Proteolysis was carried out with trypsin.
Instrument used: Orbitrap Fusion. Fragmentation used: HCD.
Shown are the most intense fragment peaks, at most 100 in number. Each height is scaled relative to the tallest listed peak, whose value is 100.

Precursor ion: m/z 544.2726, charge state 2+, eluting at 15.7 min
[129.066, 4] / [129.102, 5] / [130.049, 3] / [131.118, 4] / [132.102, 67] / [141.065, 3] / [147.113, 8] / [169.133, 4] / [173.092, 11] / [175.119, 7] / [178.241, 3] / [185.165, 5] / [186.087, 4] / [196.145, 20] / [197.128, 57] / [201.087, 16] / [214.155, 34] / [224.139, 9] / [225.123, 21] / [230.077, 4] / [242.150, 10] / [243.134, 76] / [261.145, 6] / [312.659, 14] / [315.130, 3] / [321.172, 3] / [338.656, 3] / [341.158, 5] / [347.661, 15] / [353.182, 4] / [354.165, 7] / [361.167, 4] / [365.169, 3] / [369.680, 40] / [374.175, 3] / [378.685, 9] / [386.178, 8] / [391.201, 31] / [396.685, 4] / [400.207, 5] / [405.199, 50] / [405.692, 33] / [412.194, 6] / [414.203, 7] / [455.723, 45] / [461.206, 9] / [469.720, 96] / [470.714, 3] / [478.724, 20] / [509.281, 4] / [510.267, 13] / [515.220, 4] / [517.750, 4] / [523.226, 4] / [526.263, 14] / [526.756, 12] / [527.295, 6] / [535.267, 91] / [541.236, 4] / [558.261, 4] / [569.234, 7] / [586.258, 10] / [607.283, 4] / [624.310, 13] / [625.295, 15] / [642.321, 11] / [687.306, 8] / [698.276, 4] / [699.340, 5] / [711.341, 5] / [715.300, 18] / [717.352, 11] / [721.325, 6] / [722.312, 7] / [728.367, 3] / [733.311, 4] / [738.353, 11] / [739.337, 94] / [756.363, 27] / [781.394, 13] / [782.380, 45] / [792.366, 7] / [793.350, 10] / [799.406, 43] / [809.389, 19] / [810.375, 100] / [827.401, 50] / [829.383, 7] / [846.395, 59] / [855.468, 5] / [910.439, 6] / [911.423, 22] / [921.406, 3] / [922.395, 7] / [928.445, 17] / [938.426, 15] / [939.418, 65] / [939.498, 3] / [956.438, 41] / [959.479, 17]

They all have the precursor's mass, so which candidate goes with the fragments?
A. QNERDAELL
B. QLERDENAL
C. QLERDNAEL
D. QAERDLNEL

C, peptide QLERDNAEL. b and y ion matches: 4 for A, 10 for B, 14 for C and 7 for D.

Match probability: 0.99
Annotation:
  132.102 y1
  173.092 internal AE-CO
  186.087 internal NA
  201.087 internal AE
  214.155 a2
  224.139 b2-H2O
  225.123 b2-NH3
  230.077 internal DN
  242.150 b2
  243.134 y2-H2O
  261.145 y2
  312.659 b5-H2O++
  315.130 internal NAE
  353.182 b3-H2O
  354.165 b3-NH3
  369.680 b6-H2O++
  378.685 b6++
  386.178 internal RDN
  405.199 b7-H2O++
  405.692 b7-NH3++
  414.203 b7++
  469.720 b8-H2O++
  478.724 b8++
  509.281 b4-H2O
  510.267 b4-NH3
  515.220 internal ERDN
  527.295 b4
  535.267 p-H2O++
  624.310 b5-H2O
  625.295 b5-NH3
  642.321 b5
  699.340 y6-H2O
  717.352 y6
  728.367 a6
  738.353 b6-H2O
  739.337 b6-NH3
  756.363 b6
  799.406 a7
  809.389 b7-H2O
  810.375 b7-NH3
  827.401 b7
  846.395 y7
  928.445 a8
  938.426 b8-H2O
  939.418 b8-NH3
  956.438 b8
  959.479 y8